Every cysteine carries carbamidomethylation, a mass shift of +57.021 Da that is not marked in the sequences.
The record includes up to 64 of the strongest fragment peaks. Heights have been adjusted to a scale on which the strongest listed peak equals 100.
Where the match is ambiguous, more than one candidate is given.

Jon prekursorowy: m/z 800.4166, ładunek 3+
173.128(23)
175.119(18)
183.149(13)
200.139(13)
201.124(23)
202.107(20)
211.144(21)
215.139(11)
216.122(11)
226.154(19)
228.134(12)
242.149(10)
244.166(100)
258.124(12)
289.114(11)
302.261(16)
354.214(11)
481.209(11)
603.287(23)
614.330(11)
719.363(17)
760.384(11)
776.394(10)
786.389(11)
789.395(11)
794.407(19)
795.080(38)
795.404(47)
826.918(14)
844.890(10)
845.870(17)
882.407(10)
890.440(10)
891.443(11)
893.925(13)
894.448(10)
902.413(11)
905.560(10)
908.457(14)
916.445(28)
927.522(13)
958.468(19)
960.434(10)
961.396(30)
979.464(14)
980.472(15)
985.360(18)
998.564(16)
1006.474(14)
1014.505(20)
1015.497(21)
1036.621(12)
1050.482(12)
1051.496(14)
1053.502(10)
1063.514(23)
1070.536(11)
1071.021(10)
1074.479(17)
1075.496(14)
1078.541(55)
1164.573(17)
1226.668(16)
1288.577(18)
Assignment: no reliable match

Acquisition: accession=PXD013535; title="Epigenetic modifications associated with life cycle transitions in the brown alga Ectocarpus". Material from Ectocarpus siliculosus was analysed. Conditions of this sample: strain: Ec32; material: histones from isolated nuclei; extract: acid-extracted histones, SDS-PAGE gel band, protease digest. Digest: trypsin. Fragmentation was carried out by HCD, with Q Exactive HF-X as the instrument.